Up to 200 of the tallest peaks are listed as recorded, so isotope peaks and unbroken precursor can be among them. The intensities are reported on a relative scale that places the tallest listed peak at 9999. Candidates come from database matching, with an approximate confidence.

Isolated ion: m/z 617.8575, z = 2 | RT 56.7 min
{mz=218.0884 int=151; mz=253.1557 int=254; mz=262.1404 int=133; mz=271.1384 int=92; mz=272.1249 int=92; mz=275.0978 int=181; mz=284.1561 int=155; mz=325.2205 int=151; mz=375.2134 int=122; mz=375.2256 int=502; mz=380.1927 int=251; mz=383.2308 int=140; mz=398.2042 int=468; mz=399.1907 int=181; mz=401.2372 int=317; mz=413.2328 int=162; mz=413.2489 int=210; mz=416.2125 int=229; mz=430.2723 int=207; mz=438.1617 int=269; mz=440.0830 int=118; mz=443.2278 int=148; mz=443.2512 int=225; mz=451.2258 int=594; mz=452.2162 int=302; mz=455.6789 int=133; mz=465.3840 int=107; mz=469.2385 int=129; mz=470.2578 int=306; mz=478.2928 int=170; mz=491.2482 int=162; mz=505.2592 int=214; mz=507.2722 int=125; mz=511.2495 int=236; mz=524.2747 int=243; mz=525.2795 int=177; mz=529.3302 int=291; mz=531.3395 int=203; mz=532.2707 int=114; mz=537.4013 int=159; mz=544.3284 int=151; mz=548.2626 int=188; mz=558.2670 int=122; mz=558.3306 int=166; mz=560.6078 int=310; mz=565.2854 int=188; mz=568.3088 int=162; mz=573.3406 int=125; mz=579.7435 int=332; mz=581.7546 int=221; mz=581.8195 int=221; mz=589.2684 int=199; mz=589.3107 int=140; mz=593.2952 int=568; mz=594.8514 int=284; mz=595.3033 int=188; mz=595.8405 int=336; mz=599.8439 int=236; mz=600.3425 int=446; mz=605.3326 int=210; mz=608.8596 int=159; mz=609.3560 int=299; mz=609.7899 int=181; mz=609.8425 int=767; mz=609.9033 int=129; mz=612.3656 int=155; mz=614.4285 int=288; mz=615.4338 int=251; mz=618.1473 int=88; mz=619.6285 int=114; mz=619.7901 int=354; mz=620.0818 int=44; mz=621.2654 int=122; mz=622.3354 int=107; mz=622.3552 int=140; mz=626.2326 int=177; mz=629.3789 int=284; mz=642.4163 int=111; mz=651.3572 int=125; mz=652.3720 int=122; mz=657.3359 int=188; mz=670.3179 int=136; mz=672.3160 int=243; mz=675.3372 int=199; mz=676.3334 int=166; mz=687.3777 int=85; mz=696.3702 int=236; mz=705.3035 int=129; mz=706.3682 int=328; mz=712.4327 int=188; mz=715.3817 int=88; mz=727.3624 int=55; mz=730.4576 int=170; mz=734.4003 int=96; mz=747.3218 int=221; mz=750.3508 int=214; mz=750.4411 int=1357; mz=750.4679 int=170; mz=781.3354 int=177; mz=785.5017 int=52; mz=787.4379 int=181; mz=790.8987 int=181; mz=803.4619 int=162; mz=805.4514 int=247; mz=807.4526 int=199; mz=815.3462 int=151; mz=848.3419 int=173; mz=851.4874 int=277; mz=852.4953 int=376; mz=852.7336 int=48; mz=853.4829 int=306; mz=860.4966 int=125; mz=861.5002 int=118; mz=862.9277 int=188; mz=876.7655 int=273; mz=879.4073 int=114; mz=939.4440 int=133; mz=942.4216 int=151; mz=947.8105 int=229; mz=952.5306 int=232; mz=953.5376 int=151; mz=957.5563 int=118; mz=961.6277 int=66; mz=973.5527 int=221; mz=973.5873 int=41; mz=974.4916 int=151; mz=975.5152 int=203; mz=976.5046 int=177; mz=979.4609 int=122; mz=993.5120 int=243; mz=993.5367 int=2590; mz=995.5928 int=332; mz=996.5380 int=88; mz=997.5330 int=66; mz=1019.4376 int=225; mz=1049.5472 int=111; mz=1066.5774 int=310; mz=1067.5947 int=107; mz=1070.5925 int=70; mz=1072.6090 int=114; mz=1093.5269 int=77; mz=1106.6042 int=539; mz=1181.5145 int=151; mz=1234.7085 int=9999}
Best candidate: KLSTVISMIDK [0.99]
Theoretical neutral mass: 1233.7003 Da
Mass error: +0.2 ppm
Backbone bonds with an ion: 7 of 10
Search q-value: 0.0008
Protein: Small ribosomal subunit protein bS20 (rpsT, A5FA35)
Position in protein: 47-57
Organism: Flavobacterium johnsoniae
Specificity: one end was not made by the enzyme
Order not shown by the fragments: S3-T4, S7-M8, D10-K11
Ion assignments: 262.1404: y2 | 375.2256: y3 | 593.2952: y5 | 706.3682: y6 | 805.4514: y7 | 993.5367: y9 | 1106.6042: y10 | 430.2723: b4 | 529.3302: b5 | 642.4163: b6 | 860.4966: b8 | 973.5873: b9 | 787.4379: y7-H2O | 975.5152: y9-H2O | 976.5046: y9-NH3 | 413.2328: b4-NH3 | 712.4327: b7-NH3 | 478.2928: b9-H2O²⁺ | 1070.5925: b10-H2O | 614.4285: a6 | 608.8596: precursor-H2O²⁺ | 609.3560: precursor-NH3²⁺ | 1234.7085: precursor | 861.5002: b8 iso1

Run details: In terms of species, the sample is from Flavobacterium johnsoniae. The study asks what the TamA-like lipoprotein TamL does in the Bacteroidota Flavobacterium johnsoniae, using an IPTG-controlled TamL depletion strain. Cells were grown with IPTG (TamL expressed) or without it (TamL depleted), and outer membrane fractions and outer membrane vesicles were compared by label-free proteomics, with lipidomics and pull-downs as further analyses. Conditions of this sample: medium: CYE medium. Digested with trypsin. The experiment used timsTOF Pro as its mass spectrometer.